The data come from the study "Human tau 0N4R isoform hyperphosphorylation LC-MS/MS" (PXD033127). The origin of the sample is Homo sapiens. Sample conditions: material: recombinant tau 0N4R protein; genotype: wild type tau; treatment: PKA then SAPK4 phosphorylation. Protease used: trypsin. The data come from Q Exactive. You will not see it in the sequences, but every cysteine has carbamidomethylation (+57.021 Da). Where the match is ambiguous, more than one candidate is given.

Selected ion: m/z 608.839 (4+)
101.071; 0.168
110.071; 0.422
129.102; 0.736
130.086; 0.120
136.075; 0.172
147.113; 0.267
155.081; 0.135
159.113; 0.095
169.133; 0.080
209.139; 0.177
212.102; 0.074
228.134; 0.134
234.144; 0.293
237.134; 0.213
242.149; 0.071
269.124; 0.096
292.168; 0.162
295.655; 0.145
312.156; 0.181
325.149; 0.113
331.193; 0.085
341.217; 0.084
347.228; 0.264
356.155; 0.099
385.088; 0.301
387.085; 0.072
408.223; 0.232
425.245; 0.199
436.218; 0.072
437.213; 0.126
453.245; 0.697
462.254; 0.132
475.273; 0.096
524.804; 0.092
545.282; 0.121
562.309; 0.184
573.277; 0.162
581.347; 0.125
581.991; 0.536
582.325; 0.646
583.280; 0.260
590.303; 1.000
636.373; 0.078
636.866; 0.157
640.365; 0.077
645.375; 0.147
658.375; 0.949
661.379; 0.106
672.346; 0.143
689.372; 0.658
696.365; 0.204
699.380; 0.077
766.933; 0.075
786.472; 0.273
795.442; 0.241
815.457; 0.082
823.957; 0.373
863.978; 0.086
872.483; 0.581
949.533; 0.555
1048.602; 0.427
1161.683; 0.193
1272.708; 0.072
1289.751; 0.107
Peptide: D(-h2o)NIKHVPGGGSVQIVYKPVDLSK 0.80; else something else 0.20
Annotation: 101.071 is immonium Q; 110.071 is immonium H; 129.102 is y1-18; 130.086 is y1-17; 136.075 is immonium Y; 147.113 is y1; 155.081 is internal-PG; 209.139 is internal-HV-28; 212.102 is internal-PGG; 228.134 is internal-NI; 234.144 is y2; 237.134 is internal-HV; 242.149 is internal-QI; 269.124 is internal-PGGG; 295.655 is b5^2+; 312.156 is internal-PVD; 325.149 is b3; 341.217 is internal-VQI; 347.228 is y3; 356.155 is internal-PGGGS; 436.218 is b4-17; 453.245 is b4; 462.254 is y4; 475.273 is y8^2+; 524.804 is y9^2+; 562.309 is a5; 573.277 is b5-17; 581.347 is y10^2+; 581.991 is y17^3+; 582.325 is y17^3+ isotope; 590.303 is b5; 636.373 is y11-18^2+; 636.866 is y11-17^2+; 640.365 is y6-18; 645.375 is y11^2+; 658.375 is y6; 661.379 is a6; 672.346 is b6-17; 689.372 is b6; 766.933 is y14^2+; 786.472 is y7; 795.442 is y15^2+; 823.957 is y16^2+; 863.978 is y17-17^2+; 872.483 is y17^2+; 949.533 is y8; 1048.602 is y9; 1161.683 is y10; 1272.708 is y11-17; 1289.751 is y11